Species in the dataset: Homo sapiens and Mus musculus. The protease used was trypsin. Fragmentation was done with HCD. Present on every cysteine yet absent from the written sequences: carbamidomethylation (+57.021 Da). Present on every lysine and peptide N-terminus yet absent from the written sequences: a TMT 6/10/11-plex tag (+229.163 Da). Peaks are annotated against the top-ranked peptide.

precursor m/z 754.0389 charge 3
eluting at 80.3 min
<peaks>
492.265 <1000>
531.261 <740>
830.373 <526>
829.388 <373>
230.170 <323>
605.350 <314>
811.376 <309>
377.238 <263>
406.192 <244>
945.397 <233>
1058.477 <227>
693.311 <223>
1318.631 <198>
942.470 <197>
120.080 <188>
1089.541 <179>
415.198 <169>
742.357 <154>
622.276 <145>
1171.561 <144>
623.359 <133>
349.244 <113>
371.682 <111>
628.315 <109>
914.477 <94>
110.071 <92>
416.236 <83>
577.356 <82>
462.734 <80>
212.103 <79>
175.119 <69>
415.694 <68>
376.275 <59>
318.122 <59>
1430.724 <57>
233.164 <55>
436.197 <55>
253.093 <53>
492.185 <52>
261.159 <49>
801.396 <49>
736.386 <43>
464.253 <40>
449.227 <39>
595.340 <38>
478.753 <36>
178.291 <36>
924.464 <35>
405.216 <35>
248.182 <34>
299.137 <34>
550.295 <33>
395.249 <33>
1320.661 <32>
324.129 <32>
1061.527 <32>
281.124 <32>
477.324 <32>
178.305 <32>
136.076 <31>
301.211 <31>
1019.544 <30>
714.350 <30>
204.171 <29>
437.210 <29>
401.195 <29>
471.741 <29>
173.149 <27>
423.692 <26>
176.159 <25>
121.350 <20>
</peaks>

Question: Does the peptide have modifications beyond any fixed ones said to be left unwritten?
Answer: No, nothing to report.

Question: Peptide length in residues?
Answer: Peptide length = 17 residues.

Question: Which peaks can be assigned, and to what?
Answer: 175.119 (y1 +R), 436.197 (y3 +TC), 622.276 (y4 +W), 693.311 (y5 +A), 830.373 (y6 +H), 415.694 (y6 2+), 945.397 (y7 +D), 1058.477 (y8 +I), 1171.561 (y9 +L), 1318.631 (y10 +F), 301.211 (b1 +A), 416.236 (b2 +D), 531.261 (b3 +D), 628.315 (b4 +P), 742.357 (b5 +N), 829.388 (b6 +S), 942.470 (b7 +I), 1089.541 (b8 +F), 1430.724 (b11 +LID), 318.122 (y2-NH3), 811.376 (b6-H2O), 924.464 (b7-H2O), 801.396 (a6), 914.477 (a7), 212.103 (int(PN)), 233.164 (int(IF-CO)), 253.093 (int(DH)), 261.159 (int(IF)), 281.124 (int(PNS-H2O)), 299.137 (int(PNS)), 324.129 (int(DHA)), 110.071 (H immonium), 120.080 (F immonium), 230.170 (cleaved tag)

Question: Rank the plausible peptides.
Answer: ADDPNSIFLIDHAWTCR
How sure: 0.99

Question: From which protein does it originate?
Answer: Tubulin--tyrosine ligase-like protein 12 (Ttll12, Q3UDE2, Mus musculus), residues 106 to 122.

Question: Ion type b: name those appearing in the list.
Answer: b1, b2, b3, b4, b5, b6, b7, b8 and b11.

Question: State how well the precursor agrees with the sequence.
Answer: That is an error of +0.1 ppm, since the calculated m/z is 754.0388.